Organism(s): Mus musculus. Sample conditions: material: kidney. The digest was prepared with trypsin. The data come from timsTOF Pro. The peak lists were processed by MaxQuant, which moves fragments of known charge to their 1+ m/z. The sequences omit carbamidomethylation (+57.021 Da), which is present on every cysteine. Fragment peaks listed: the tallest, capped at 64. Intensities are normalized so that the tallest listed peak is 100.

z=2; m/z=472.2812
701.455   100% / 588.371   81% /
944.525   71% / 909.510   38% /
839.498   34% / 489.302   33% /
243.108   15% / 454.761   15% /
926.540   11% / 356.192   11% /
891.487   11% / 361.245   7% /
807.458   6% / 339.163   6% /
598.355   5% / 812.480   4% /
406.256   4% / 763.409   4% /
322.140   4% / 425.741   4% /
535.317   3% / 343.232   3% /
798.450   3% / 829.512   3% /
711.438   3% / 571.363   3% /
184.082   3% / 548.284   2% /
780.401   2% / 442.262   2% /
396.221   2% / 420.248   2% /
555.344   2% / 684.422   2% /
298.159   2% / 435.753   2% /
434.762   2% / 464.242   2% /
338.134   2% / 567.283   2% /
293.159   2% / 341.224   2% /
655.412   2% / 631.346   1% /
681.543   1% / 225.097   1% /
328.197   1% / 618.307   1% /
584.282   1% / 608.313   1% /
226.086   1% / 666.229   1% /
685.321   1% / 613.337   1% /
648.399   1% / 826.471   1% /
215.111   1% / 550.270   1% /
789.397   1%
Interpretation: NQLVQK[+86.0368]K
How sure: 0.85
Lower-ranked matches: NQLVQKK[+86.0368] (0.05)
Modifications: hydroxyisobutyrylation on K6
Elemental formula: C41H74N12O13
Calculated mass: 942.5498 Da
Intensity explained: 51%
Measured neutral mass: 942.548 Da
Peaks accounted for (first sequence): 361.245 y2, 489.302 y3, 588.371 y4, 701.455 y5, 829.512 y6, 243.108 b2, 356.192 b3, 343.232 y2-H2O, 684.422 y5-NH3, 812.480 y6-NH3, 225.097 b2-H2O, 339.163 b3-NH3, 215.111 a2, 328.197 a3, 442.262 int. VQK[+86.0368]